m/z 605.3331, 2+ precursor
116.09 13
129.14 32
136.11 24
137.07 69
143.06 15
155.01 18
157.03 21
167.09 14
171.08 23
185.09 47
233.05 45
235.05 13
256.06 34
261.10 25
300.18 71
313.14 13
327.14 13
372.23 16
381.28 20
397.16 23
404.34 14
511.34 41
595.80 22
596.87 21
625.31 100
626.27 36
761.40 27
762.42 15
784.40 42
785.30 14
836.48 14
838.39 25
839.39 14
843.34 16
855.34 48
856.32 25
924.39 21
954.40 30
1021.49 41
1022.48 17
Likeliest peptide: GVVVAGQSQAGAR(+10)
How sure: 0.99
Modified residues: a heavy SILAC label on R13; Formula: C43[13C]6H86N14[15N]4O17; Monoisotopic mass: 1208.6501 Da; Share of listed intensity explained: 39%; Protein: Ataxin-1-like (ATXN1L, P0C7T5); Residues: 48-60; Protein's organism: Homo sapiens; Observed mass: 1208.652 Da; Residues whose order the peaks leave open: G1-V2, G6-Q7, S8-A10, G11-A12
Fragment matches:
300.18	y6(2+)
855.34	y9
185.09	y1
784.40	y8
256.06	y2 or b3
129.14	a2
954.40	y10 or b11
856.32	y9 isotope
838.39	y9-NH3
157.03	b2
167.09	y1-H2O
839.39	y9-NH3 isotope
785.30	y8 isotope
313.14	y3
327.14	a4

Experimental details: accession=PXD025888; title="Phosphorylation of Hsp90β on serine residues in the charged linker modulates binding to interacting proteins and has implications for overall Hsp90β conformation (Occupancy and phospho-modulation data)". Sample origin: Homo sapiens. Measurements were performed with Orbitrap Fusion as the instrument. The fragment scans are low resolution (about ±0.5 m/z).